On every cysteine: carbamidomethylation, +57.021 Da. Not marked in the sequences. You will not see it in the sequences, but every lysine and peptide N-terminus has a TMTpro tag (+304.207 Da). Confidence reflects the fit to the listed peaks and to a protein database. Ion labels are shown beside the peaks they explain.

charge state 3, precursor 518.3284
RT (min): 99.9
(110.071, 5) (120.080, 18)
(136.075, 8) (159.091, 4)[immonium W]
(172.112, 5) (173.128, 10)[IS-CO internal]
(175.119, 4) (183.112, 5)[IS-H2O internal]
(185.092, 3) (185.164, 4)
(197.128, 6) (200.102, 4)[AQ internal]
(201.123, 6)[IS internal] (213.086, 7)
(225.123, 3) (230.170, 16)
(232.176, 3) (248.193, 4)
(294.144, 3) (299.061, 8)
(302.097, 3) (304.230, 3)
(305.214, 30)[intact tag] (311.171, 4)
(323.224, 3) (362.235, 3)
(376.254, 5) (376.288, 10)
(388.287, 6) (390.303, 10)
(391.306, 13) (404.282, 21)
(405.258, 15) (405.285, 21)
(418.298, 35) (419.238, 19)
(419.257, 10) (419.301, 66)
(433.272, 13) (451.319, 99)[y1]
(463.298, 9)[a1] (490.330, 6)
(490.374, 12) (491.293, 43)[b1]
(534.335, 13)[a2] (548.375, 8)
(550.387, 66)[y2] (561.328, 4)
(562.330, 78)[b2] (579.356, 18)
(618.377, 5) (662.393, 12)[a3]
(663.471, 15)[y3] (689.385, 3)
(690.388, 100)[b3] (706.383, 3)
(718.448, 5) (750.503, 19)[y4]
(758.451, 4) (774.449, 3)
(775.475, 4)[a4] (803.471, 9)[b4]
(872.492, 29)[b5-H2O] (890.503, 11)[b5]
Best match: WAQISLVK
Est. probability: 0.99
Calculated mass: 1551.9634 Da | Bonds covered: 7 of 7 | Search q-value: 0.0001 | Protein's organism: Mus musculus | Observed mass: 1551.963 Da

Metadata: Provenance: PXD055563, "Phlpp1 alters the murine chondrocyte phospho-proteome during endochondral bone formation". The origin of the sample is Mus musculus. Sample conditions: material: chondrocytes; extract: total protein (unenriched); fraction: 11. enzyme=trypsin. Acquisition instrument: Orbitrap Fusion Lumos.